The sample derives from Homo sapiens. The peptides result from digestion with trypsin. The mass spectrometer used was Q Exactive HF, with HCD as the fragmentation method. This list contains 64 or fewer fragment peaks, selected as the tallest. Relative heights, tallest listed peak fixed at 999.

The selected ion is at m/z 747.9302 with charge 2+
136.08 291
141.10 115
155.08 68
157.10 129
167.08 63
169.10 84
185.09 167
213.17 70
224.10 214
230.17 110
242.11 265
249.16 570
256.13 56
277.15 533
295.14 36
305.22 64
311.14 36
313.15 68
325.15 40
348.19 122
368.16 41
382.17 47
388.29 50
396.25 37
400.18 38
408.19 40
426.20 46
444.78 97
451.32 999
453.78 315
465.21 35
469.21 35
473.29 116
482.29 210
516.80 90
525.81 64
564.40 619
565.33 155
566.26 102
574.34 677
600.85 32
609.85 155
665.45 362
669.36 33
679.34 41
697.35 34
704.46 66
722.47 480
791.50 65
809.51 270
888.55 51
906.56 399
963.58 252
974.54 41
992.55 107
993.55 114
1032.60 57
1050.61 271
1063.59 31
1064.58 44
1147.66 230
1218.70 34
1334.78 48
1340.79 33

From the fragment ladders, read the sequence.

Since the precursor at m/z 747.9302 has charge 2+, its neutral mass is 1493.846 Da.

y ions read from the C-terminal end; the starting point is water plus a proton (19.018):
y1 451.32: +432.30 = K(+304.21)
y2 564.40: +113.08 = L/I
y3 665.45: +101.05 = T
y4 722.47: +57.02 = G
y5 809.51: +87.04 = S
y6 906.56: +97.05 = P
y7 963.58: +57.02 = G
y8 1050.61: +87.03 = S
y9 1147.66: +97.05 = P
y10 1218.70: +71.04 = A
Gap from the last y ion to MH+: 276.15 = possibly L/I + Y

b series | from N-terminus | start H+ (1.007):
b2 277.15: +276.14 = possibly L/I + Y
b3 348.19: +71.04 = A

From these steps alone: [276.14 Da]APSGPSGTLK[+304.2071]. Mass does not tell L from I, so L stands for either.

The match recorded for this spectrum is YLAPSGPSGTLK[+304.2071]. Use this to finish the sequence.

YL weighs 276.147, for the gap of 276.14.
The peptide's calculated mass is 1493.841 Da.

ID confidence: 99%
Explained peaks: imm(Y) (136.08), int. AP-CO (141.10), int. GP (155.08), int. PS-CO (157.10), int. PS-H2O (167.08), int. AP (169.10), int. PS (185.09), int. PSG-H2O (224.10), int. PSG (242.11), a2 (249.16), int. APS (256.13), b2 (277.15), tag ion (305.22), int. APSG (313.15), b3 (348.19), int. PSGPS (426.20), y6-H2O++ (444.78), y1 (451.32), y6++ (453.78), y7-H2O++ (473.29), y7++ (482.29), y8-H2O++ (516.80), y8++ (525.81), y2 (564.40), y9-H2O++ (565.33), y9++ (574.34), y10-H2O++ (600.85), y10++ (609.85), y3 (665.45), y4-H2O (704.46), y4 (722.47), y5-H2O (791.50), y5 (809.51), y6-H2O (888.55), y6 (906.56), y7 (963.58), y8-H2O (1032.60), y8 (1050.61), y9 (1147.66), y10 (1218.70)